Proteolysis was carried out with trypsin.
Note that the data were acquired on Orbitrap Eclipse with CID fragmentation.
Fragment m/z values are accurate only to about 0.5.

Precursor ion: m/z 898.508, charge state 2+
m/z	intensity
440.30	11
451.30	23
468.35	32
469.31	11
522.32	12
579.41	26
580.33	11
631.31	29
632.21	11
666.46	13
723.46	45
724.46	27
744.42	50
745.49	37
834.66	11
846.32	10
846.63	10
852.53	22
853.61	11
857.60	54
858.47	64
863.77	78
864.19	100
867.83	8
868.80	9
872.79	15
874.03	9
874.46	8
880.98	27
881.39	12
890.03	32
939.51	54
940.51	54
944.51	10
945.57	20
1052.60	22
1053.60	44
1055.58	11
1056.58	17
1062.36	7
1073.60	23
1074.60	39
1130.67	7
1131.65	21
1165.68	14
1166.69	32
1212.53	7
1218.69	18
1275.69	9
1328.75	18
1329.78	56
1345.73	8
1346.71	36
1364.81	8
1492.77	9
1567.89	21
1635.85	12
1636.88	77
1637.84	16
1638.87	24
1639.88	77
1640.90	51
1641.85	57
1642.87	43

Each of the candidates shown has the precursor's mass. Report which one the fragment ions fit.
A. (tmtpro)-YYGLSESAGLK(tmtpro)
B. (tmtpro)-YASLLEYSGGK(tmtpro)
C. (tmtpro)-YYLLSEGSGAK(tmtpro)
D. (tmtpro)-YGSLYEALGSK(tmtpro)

The answer is C. Ion types: b and y; matched: 6 for A, 6 for B, 18 for C and 4 for D.

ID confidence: very high, 99%
Peak assignments:
a1 440.30
y1 451.30
b1 468.35
b1 isotope 469.31
y2 522.32
y3 579.41
y3 isotope 580.33
b2 631.31
b2 isotope 632.21
y4 666.46
y5 723.46
y5 isotope 724.46
b3 744.42
y6 852.53
y6 isotope 853.61
b4 857.60
y7 939.51
b5 944.51
y8 1052.60
b6-H2O 1055.58
b6 1073.60
b7 1130.67
y9 1165.68
y10 1328.75
b10 1345.73